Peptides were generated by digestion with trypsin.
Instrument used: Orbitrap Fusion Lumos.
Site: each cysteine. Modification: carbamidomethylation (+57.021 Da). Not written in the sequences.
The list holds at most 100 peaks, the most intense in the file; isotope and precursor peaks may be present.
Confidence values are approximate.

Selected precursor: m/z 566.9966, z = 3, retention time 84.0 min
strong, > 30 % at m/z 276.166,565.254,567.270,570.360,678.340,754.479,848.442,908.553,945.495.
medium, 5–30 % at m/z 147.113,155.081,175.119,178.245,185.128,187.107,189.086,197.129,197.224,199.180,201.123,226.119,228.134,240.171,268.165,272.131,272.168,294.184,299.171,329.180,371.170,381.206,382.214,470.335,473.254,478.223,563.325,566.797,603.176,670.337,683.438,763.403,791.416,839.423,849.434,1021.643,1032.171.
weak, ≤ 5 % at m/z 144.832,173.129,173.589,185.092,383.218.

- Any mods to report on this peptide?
  None.

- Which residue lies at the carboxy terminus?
  Arginine, i.e. R.

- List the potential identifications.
  KITNLLAPGILSSDTR 99%

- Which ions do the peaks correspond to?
  155.081 (PG internal); 173.129 (LS-CO internal); 175.119 (y1+); 185.128 (LA internal); 201.123 (LS internal); 226.119 (APG internal); 228.134 (NL internal); 268.165 (PGI internal); 276.166 (y2+); 329.180 (ITN internal); 473.254 (y9++); 478.223 (y4+); 565.254 (y5+); 570.360 (b5+); 678.340 (y6+); 683.438 (b6+); 754.479 (b7+); 791.416 (y7+); 848.442 (y8+); 908.553 (b9+); 945.495 (y9+); 1021.643 (b10+)

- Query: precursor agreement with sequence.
  The error is +0.2 ppm relative to the theoretical m/z of 566.9965.

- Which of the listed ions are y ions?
  y1, y2, y4, y5, y6, y7, y8 and y9.

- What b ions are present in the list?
  b5, b6, b7, b9 and b10.

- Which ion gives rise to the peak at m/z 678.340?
  For m/z 678.340, the assignment is y6+: the last 6 residues (LSSDTR), charge 1+.